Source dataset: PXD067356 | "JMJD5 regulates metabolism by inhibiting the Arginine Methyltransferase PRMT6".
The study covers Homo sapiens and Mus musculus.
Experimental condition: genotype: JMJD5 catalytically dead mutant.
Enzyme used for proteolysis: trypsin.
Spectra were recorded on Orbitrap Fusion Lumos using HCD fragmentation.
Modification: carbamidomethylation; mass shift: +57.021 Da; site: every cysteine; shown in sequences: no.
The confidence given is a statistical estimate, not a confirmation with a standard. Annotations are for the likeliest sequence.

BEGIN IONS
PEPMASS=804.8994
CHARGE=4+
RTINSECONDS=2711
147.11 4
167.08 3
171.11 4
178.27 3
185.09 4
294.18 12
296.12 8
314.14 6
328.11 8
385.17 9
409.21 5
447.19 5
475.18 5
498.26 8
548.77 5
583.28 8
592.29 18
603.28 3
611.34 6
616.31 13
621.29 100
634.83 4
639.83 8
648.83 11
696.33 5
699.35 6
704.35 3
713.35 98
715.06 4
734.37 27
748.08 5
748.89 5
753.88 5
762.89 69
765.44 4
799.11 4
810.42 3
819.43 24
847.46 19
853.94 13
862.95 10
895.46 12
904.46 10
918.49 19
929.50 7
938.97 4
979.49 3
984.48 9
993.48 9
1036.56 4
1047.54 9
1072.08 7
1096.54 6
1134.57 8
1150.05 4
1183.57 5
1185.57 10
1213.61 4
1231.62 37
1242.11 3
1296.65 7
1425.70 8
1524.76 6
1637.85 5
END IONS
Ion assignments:
147.11  y1
294.18  y2
409.21  y3
621.29  y5
734.37  y6
847.46  y7
918.49  y8
1047.54  y9
1134.57  y10
1231.62  y11
616.31  y11++
696.33  y12++
171.11  b2
765.44  b7
1096.54  b10
548.77  b10++
1183.57  b11
592.29  b11++
1296.65  b12
648.83  b12++
1425.70  b13
713.35  b13++
1524.76  b14
762.89  b14++
1637.85  b15
819.43  b15++
862.95  b16++
993.48  b18++
1150.05  b21++
1185.57  b22++
1242.11  b23++
603.28  y5-H2O
1213.61  y11-H2O
583.28  b11-H2O++
639.83  b12-H2O++
704.35  b13-H2O++
753.88  b14-H2O++
810.42  b15-H2O++
853.94  b16-H2O++
904.46  b17-H2O++
984.48  b18-H2O++
167.08  internal-PS-H2O
185.09  internal-PS
296.12  internal-PSE-H2O
314.14  internal-PSE
328.11  internal-PDD
385.17  internal-PSEA
475.18  internal-PDDF
498.26  internal-PSEAL
611.34  internal-PSEALI
Peptide matches:
- AVSHRTISEDSIEVLSTCPSEALIPDDFK (confident)
Modified residues: only the fixed ones
Backbone bonds with an ion: 20 of 28
Observed mass: 3215.568 Da